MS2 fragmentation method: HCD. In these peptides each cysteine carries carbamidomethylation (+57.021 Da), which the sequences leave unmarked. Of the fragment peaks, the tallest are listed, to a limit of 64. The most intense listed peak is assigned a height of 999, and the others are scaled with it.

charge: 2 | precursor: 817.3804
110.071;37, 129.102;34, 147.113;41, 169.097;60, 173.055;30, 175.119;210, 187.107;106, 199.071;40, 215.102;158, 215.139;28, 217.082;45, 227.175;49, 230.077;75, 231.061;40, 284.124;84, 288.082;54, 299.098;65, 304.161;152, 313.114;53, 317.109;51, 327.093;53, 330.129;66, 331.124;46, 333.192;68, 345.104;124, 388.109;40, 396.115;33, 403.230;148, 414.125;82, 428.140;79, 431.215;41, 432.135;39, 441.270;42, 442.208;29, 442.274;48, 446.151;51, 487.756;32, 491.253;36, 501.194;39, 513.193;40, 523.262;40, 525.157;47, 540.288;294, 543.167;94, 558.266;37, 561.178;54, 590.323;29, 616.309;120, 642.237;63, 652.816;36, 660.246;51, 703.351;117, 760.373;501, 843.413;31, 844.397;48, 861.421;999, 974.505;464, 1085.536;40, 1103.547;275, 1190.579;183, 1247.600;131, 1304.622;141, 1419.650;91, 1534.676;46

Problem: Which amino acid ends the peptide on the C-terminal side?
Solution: Arginine, i.e. R.

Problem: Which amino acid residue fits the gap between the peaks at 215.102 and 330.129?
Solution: The interval measures 115.027 and matches aspartate (D), residue mass 115.027.

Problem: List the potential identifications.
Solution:
1. VDDGGSEITGYHVER | firm

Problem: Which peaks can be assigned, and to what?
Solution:
imm. H: 110.071
DG internal: 173.055
y1: 175.119
a2: 187.107
SE-H2O internal: 199.071
b2: 215.102
IT internal: 215.139
SE internal: 217.082
DGG internal: 230.077
DD internal: 231.061
DDG internal: 288.082
y2: 304.161
DGGS internal: 317.109
b3: 330.129
GGSE internal: 331.124
DDGG internal: 345.104
y3: 403.230
y7^2+: 431.215
y8^2+: 487.756
b6-H2O: 513.193
y4-NH3: 523.262
y4: 540.288
b7-H2O: 642.237
y12^2+: 652.816
b7: 660.246
y5: 703.351
y6: 760.373
y7-H2O: 843.413
y7-NH3: 844.397
y7: 861.421
y8: 974.505
y9-H2O: 1085.536
y9: 1103.547
y10: 1190.579
y11: 1247.600
y12: 1304.622
y13: 1419.650
y14: 1534.676

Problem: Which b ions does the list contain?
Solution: b2, b3 and b7.

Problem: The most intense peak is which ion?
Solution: The m/z 861.421 peak is y7, meaning the last 7 residues (TGYHVER), charge 1+.

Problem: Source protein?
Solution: Titin (TTN, Q8WZ42), residues 21523 to 21537.

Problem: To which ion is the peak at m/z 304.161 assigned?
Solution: The peak at m/z 304.161 comes from y2, that is, the last 2 residues (ER), charge 1+.